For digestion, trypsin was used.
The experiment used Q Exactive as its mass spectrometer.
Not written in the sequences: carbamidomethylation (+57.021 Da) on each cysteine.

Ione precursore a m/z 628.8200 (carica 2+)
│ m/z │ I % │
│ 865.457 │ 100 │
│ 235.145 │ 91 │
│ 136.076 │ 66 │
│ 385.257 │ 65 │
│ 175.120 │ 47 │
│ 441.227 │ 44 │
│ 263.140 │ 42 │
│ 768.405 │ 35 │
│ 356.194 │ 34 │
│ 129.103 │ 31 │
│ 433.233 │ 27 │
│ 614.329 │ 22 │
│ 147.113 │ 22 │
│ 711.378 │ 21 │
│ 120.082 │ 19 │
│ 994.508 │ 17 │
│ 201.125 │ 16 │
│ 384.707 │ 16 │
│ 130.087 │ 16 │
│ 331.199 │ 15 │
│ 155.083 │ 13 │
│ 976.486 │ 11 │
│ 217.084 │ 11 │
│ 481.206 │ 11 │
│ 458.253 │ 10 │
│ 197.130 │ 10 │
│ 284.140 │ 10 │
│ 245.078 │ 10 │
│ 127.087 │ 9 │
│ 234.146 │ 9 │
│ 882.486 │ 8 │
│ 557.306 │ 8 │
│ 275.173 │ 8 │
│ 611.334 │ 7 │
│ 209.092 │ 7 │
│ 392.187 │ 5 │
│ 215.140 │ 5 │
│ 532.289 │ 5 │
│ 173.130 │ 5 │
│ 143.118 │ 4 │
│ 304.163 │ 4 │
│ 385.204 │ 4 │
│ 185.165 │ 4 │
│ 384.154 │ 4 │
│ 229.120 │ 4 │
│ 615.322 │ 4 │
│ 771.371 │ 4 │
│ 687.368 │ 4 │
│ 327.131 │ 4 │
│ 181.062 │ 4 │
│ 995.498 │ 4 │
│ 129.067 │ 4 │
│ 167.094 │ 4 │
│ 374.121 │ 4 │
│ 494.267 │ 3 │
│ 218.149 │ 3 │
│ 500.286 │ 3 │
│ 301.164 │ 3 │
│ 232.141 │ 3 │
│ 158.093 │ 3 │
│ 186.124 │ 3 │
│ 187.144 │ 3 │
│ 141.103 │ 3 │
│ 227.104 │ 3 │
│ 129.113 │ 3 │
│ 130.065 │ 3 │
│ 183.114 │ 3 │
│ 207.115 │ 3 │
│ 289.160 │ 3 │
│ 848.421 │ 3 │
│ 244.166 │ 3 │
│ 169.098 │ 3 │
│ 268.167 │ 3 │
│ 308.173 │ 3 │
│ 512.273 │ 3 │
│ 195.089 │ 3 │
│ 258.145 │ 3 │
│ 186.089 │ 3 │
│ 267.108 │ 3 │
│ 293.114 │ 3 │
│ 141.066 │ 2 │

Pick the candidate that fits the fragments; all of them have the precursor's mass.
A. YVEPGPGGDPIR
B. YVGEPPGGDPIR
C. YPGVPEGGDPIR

It's A: YVEPGPGGDPIR. Series b and y, matched ions: 14 for A, 9 for B and 5 for C.

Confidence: 0.99
Peak labels:
y1	175.120
y3	385.257
y4	500.286
y5	557.306
y6	614.329
y7	711.378
y7^2	356.194
y8	768.405
y8^2	384.707
y9	865.457
y9^2	433.233
y10	994.508
b2	263.140
b3	392.187
y1-NH3	158.093
y9-NH3	848.421
y10-H2O	976.486
a2	235.145
int. PG-CO	127.087
int. PG	155.083
int. VE-CO	201.125
int. EP-H2O	209.092
int. EP	227.104
int. VE	229.120
int. PGGD	327.131
int. PGPGGD	481.206
R immonium	129.113
Y immonium	136.076